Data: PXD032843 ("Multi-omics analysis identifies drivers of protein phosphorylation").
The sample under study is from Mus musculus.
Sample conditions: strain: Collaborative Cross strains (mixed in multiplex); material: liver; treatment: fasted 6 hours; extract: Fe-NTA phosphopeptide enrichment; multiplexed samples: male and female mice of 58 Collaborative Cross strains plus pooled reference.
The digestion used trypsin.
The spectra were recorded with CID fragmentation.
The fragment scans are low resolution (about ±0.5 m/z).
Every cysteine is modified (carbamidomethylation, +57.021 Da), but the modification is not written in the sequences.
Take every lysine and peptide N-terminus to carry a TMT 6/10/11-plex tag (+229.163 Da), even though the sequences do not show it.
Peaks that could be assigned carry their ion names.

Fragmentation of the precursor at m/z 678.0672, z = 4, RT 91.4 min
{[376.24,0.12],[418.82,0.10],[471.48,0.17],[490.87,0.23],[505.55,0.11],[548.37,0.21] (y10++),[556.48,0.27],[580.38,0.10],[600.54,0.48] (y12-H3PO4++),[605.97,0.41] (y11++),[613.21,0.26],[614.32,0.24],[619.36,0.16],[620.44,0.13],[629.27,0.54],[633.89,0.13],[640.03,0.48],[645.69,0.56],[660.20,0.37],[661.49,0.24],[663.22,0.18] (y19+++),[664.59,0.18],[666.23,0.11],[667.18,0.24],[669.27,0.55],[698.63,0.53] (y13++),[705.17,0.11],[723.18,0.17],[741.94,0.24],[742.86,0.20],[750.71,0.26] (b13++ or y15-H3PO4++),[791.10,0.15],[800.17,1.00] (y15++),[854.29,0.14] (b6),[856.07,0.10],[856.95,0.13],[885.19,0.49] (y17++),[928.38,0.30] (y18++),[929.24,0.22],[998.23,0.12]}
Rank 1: ATFSSMSGLDSVSDSGEGRGS[Phospho]PLR (favoured); or ATFSSMSGLDSVSDS[Phospho]GEGRGSPLR (outside chance)
These differ only in where the modification sits.
From protein: LIM domain only 7 (Lmo7, A0AAQ4VMW3) | Protein positions: 1000-1023 | Precursor neutral mass: 2708.240 Da